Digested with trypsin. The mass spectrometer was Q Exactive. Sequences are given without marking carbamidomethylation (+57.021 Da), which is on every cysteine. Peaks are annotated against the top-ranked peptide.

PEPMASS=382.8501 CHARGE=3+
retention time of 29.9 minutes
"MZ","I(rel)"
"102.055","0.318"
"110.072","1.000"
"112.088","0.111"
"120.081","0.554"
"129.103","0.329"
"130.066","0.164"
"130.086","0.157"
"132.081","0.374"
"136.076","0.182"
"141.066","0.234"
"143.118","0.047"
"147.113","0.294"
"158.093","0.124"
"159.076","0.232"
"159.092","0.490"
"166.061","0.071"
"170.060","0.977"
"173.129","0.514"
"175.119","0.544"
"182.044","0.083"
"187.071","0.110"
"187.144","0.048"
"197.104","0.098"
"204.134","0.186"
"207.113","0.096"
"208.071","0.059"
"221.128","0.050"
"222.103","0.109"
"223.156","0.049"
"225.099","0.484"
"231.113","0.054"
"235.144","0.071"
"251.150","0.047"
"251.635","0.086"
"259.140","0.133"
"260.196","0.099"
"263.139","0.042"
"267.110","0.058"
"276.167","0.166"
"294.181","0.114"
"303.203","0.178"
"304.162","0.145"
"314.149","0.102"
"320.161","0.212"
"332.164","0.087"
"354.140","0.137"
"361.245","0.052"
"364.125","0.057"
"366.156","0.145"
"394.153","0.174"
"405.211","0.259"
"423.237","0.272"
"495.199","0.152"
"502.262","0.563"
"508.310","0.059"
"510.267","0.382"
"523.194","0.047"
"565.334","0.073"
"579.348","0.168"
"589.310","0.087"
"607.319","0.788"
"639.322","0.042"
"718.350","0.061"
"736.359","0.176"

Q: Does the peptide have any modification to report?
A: No reportable modification.

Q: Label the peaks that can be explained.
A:
110.072  imm. H
607.319  y5
120.081  imm. F
175.119  y1
159.092  imm. W
510.267  y4
102.055  imm. E
423.237  y3
736.359  y6
276.167  y2
304.162  y5^2
354.140  SHE internal
259.140  y2-17
158.093  y1-17
112.088  imm. R-17
589.310  y5-18
718.350  y6-18

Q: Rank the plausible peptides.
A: WSHEPSFTR
Match confidence: very strong
Alternative assignments: nothing close